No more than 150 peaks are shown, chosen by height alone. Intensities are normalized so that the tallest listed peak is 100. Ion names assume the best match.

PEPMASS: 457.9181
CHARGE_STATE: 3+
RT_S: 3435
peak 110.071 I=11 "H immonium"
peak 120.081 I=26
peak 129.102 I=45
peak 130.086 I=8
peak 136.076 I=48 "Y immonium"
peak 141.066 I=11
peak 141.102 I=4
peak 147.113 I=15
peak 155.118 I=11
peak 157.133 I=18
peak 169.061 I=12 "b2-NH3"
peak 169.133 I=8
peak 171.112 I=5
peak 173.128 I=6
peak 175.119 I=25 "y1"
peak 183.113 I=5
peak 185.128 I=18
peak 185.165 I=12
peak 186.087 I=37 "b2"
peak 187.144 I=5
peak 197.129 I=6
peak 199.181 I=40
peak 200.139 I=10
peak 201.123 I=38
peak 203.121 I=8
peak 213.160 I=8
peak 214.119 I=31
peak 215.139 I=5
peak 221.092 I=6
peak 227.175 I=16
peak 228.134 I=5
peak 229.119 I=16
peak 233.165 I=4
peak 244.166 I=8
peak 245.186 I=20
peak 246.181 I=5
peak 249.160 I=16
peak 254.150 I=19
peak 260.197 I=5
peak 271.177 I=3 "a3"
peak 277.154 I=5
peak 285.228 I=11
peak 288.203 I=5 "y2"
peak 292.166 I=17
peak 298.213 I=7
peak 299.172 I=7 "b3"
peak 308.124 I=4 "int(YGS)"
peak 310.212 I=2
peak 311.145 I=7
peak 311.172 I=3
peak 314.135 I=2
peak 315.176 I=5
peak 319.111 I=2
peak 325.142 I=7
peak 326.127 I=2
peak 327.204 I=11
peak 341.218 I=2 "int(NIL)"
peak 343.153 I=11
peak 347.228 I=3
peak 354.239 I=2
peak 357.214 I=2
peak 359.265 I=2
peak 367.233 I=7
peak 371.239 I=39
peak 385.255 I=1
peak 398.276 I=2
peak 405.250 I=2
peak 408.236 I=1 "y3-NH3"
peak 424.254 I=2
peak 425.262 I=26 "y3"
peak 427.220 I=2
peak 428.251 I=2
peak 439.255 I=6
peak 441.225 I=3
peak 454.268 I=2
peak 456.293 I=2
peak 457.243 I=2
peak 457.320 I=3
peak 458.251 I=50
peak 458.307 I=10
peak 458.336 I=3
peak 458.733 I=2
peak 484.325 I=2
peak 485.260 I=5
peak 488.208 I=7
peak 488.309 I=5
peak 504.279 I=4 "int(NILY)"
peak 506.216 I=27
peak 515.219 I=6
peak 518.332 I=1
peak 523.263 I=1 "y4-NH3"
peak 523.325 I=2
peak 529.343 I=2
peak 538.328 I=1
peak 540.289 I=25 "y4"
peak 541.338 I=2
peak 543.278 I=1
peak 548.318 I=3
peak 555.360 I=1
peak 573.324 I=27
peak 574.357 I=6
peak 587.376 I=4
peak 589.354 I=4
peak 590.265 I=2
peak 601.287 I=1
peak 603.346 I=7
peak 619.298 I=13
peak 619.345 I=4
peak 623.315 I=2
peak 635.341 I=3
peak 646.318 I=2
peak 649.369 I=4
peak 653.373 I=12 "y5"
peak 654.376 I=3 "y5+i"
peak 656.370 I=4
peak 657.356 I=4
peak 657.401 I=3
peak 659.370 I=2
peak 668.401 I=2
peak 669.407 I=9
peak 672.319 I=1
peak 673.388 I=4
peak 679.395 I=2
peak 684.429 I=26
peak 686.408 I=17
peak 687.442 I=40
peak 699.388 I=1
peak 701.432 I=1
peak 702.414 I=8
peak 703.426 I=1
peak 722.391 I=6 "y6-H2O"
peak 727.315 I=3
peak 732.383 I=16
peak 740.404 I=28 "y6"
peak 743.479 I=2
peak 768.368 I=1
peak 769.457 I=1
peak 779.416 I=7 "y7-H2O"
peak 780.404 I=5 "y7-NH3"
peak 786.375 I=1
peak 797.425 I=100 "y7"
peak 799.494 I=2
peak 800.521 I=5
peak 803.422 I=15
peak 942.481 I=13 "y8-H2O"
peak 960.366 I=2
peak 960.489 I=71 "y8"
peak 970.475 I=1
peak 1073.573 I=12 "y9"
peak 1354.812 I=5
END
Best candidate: ANILYGSIDHLR (99%)
Modified residues: none; Molecular formula: C61H98N18O18; Calculated mass: 1370.7306 Da; Error: +1.3 ppm; Bond coverage: 10 of 11; Observed mass: 1370.732 Da

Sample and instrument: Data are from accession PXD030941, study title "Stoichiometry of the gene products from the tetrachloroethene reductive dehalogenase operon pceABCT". The digestion used trypsin. Measured on Orbitrap Exploris 480.